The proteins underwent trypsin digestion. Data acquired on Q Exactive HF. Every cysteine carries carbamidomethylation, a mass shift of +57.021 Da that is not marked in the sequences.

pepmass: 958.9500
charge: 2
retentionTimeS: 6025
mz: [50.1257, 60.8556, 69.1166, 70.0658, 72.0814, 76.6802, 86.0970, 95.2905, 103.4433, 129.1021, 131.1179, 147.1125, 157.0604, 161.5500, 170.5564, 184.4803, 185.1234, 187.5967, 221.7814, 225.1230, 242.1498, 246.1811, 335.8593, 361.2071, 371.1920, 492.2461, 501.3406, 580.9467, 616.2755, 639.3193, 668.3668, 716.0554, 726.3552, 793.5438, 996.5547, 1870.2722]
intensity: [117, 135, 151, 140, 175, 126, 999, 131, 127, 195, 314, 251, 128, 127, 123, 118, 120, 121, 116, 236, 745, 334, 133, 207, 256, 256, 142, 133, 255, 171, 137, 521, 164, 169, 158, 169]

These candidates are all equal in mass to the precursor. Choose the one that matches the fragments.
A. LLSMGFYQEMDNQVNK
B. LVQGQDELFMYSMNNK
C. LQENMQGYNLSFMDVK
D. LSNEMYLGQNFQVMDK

C (LQENMQGYNLSFMDVK). Matches (b and y ions) = 1 for A, 1 for B, 9 for C and 2 for D.

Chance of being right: 99%
Explained peaks: Imm-V 72.08; Imm-L/I 86.10; y1-H2O 129.10; y1 147.11; b2-NH3 225.12; b2 242.15; y2 246.18; y3 361.21; b3 371.19; y4 492.25; b5 616.28; y5 639.32; y6 726.36